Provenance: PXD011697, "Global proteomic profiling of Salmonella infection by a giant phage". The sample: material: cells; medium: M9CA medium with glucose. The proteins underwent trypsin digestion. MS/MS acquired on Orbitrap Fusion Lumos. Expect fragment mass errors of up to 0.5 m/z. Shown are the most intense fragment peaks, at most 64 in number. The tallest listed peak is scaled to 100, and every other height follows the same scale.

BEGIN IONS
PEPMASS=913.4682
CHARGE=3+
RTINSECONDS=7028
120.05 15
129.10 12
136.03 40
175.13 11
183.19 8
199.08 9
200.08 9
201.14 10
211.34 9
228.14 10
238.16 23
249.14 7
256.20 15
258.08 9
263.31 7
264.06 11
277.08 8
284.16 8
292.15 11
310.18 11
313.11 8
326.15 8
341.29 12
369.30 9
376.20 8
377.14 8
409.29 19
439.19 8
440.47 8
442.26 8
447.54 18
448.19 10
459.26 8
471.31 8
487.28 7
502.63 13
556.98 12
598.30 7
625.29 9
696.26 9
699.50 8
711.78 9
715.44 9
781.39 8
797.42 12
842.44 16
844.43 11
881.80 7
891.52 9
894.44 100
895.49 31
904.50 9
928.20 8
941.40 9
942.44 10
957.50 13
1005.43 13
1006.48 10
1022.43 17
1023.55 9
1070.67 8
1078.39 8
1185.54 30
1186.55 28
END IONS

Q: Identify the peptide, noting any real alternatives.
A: YPLLLDELLDPGTLYQPTATDAYR [99%]

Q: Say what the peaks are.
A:
- 136.03: imm(Y)
- 175.13: y1
- 313.11: y5²⁺
- 409.29: y3
- 459.26: a4
- 487.28: b4
- 625.29: y5
- 696.26: y6
- 715.44: b6
- 797.42: y7
- 844.43: b7
- 891.52: y16²⁺
- 894.44: y8
- 895.49: y8 iso1
- 957.50: b8
- 1005.43: y9-NH3
- 1006.48: y9-NH3 iso1
- 1022.43: y9
- 1023.55: y9 iso1
- 1070.67: b9
- 1185.54: y10

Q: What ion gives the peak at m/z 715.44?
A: m/z 715.44 corresponds to b6, i.e. the first 6 residues (YPLLLD), charge 1+.